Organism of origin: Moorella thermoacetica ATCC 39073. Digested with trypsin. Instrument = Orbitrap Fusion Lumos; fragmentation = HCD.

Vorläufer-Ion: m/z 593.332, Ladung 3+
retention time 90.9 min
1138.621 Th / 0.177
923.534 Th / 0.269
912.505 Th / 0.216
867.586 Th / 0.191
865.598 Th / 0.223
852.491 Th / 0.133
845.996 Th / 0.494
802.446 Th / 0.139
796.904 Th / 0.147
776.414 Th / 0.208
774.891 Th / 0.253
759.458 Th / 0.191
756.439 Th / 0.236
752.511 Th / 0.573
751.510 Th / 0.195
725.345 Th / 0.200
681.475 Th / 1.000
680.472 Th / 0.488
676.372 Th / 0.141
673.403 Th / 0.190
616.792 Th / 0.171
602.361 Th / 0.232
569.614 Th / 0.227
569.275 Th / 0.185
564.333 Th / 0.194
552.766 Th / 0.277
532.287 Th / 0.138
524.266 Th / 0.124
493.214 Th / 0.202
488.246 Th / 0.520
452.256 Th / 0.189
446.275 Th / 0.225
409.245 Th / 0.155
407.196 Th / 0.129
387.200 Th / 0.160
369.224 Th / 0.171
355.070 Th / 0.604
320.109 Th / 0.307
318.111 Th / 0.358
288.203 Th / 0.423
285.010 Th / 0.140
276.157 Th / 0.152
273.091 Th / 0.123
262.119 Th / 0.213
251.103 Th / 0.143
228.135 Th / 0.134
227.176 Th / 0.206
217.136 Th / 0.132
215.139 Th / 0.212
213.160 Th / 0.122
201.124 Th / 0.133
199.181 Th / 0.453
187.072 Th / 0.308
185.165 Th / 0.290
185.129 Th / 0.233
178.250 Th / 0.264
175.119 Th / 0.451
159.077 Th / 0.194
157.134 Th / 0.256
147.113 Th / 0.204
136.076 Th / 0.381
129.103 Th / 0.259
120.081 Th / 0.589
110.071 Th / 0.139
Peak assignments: 175.119 [y1]; 288.203 [y2]; 1138.621 [y10]; 676.372 [y13^2]; 776.414 [y15^2]; 227.176 [b2]; 802.446 [b16^2]; 409.245 [b4-H2O]; 199.181 [a2]; 110.071 [immonium H]
What it could be: {"IIAEGGVGSIN[+0.9840]HLLDLR": "45%"}
Precursor neutral mass: 1776.974 Da